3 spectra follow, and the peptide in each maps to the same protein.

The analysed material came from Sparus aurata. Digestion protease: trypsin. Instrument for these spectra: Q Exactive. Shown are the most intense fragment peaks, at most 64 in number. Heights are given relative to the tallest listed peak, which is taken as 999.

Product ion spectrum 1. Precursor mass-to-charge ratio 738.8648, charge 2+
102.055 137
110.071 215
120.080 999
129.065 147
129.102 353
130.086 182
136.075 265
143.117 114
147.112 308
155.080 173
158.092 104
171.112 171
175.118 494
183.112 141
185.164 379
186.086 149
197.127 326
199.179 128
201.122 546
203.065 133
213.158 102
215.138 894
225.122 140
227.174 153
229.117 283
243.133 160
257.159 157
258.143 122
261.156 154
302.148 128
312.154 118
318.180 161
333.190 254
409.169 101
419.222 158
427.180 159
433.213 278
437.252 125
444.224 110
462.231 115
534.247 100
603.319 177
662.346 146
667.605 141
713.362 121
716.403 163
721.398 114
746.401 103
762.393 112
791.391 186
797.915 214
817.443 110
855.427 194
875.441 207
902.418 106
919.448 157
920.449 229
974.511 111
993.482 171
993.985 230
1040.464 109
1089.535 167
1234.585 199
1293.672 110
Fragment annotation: 147.11 y1 | 333.19 y2 | 462.23 y3 | 662.35 y5 | 791.39 y6 | 919.45 y7 | 1234.59 y10 | 243.13 b2 | 129.10 y1-18 | 130.09 y1-17 | 444.22 y3-18 | 902.42 y7-17 | 225.12 b2-18 | 312.15 b3-18 | 427.18 b4-18 | 102.06 a1 | 215.14 a2
Likeliest peptide: EISDLQETVEWK (prob. 99%)

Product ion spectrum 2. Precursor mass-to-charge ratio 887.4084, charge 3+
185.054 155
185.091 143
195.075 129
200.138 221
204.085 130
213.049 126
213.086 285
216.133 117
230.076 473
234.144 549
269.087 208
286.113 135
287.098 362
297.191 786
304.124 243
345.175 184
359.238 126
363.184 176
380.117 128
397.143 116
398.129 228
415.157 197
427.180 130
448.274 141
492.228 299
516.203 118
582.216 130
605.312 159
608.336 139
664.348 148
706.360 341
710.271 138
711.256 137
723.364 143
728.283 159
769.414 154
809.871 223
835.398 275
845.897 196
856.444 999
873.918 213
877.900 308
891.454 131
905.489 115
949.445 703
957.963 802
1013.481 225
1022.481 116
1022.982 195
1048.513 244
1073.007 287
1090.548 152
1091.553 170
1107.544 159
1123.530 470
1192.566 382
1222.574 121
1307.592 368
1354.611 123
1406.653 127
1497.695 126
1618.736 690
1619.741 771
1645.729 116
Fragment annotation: 234.14 y2 | 363.18 y3 | 492.23 y4 | 605.31 y5 | 706.36 y6 | 835.40 y7 | 949.45 y8 | 1048.51 y9 | 1192.57 y11 | 1307.59 y12 | 1406.65 y13 | 1618.74 y15 | 809.87 y15(2+) | 873.92 y16(2+) | 957.96 y18(2+) | 1022.48 y19(2+) | 1073.01 y20(2+) | 1123.53 y21(2+) | 230.08 b2 | 287.10 b3 | 415.16 b4 | 516.20 b5 | 216.13 y2-18 | 345.18 y3-18 | 1013.48 y19-18(2+) | 213.05 b2-17 | 269.09 b3-18 | 397.14 b4-18 | 398.13 b4-17 | 728.28 b7-18 | 185.09 int PD-28 | 200.14 int AK | 213.09 int PD | 297.19 int PAK | 427.18 int PDVD | 608.34 int PAKPDV | 1022.98 y19(2+) iso1 | 1619.74 y15 iso1
Likeliest peptide: DNGQTTEPAKPDVDGSVNETLEESK (prob. 99%)

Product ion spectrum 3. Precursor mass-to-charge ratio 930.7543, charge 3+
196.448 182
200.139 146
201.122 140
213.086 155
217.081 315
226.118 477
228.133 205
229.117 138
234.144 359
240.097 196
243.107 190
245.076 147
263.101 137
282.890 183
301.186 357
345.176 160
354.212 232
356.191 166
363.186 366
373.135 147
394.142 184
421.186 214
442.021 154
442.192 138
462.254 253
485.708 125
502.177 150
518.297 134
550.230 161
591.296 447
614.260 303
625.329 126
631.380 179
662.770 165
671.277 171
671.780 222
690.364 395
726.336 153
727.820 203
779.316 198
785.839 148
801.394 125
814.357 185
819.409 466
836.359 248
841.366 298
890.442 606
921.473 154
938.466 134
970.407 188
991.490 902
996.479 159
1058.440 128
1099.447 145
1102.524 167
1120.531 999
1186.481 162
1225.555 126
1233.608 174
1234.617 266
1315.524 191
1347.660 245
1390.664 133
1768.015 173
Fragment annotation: 234.14 y2 | 363.19 y3 | 462.25 y4 | 591.30 y5 | 690.36 y6 | 819.41 y7 | 890.44 y8 | 991.49 y9 | 1120.53 y10 | 1233.61 y11 | 1347.66 y12 | 217.08 b2 | 442.19 b4 | 814.36 b7 | 1186.48 b10 | 1315.52 b11 | 779.32 b13(2+) | 345.18 y3-18 | 801.39 y7-18 | 1102.52 y10-18 | 200.14 int NL-28 | 201.12 int EV-28 | 213.09 int DP | 226.12 int PQ | 228.13 int NL | 229.12 int EV | 243.11 int QN | 245.08 int DE | 354.21 int PQK | 356.19 int QNL | 373.14 int DEQ | 502.18 int EQDE | 726.34 int PQKDEQ
Likeliest peptide: TDPQKDEQDEEQNLETAEVEVESK (prob. 99%)

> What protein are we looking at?
LRR binding FLII interacting protein 1 (LRRFIP1, A0A671VB21).

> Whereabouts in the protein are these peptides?
EISDLQETVEWK (494-505), DNGQTTEPAKPDVDGSVNETLEESK (862-886), TDPQKDEQDEEQNLETAEVEVESK (1038-1061).

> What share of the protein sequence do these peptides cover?
61 of 1197 residues, which is 5%.